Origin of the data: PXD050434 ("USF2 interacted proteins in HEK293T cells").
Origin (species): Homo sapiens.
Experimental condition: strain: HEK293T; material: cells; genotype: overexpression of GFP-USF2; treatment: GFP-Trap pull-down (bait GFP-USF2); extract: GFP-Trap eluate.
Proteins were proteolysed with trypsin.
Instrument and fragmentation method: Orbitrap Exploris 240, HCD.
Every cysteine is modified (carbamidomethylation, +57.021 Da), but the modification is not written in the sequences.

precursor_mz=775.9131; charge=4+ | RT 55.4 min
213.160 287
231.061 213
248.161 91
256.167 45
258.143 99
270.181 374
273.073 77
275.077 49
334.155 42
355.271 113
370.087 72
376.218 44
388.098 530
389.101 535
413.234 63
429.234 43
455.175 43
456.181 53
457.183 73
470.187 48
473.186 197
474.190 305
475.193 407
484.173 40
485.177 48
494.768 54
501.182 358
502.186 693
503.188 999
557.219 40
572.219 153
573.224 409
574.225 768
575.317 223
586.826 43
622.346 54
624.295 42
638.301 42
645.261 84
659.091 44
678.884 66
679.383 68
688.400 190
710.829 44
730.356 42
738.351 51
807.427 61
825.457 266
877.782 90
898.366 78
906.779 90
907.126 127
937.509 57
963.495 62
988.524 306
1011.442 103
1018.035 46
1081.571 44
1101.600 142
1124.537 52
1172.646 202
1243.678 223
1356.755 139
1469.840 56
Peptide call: VLGISPDEQKACWFILAAIYHLGAAGATK (0.99)
Modified residues: only the fixed ones
Molecular formula: C143H222N36O39S
Error: +0.6 ppm
Explained intensity: 32%
Cleavages seen: 16 of 28
From protein: Unconventional myosin-XVIIIa (MYO18A, Q92614)
Residues: 651-679
Observed mass: 3099.623 Da
What each peak is: 248.161 (y2) | 376.218 (y4) | 575.317 (y7) | 688.400 (y8) | 825.457 (y9) | 413.234 (y9 2+) | 988.524 (y10) | 494.768 (y10 2+) | 1101.600 (y11) | 1172.646 (y12) | 586.826 (y12 2+) | 1243.678 (y13) | 622.346 (y13 2+) | 1356.755 (y14) | 678.884 (y14 2+) | 1469.840 (y15) | 1081.571 (y20 2+) | 877.782 (y24 3+) | 906.779 (y25 3+) | 963.495 (y27 3+) | 213.160 (b2) | 270.181 (b3) | 256.167 (int LAA) | 258.143 (int GIS) | 470.187 (int PDEQ) | 679.383 (y14 2+ iso1)